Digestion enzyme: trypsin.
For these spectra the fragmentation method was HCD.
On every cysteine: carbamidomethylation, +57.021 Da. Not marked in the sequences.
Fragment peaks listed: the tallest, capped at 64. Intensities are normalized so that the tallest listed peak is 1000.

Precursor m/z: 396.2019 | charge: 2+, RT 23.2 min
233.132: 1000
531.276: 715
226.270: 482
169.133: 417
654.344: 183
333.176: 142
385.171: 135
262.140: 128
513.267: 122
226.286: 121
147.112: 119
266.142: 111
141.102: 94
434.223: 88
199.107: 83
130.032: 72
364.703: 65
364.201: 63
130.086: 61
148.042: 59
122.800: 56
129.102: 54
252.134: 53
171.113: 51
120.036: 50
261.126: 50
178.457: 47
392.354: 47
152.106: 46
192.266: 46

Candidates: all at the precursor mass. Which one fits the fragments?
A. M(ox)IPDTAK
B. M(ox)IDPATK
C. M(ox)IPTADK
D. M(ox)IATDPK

C
Per candidate, the matched b and y ions number 5 for A, 4 for B, 7 for C and 4 for D.

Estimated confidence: 99%
Matched peaks: 147.11 -> y1, 262.14 -> y2, 333.18 -> y3, 434.22 -> y4, 531.28 -> y5, 266.14 -> y5 2+, 261.13 -> b2, 129.10 -> y1-H2O, 130.09 -> y1-NH3, 513.27 -> y5-H2O, 233.13 -> a2, 364.20 -> parent-CH4SO 2+, 171.11 -> PT-CO internal, 199.11 -> PT internal, 385.17 -> PTAD internal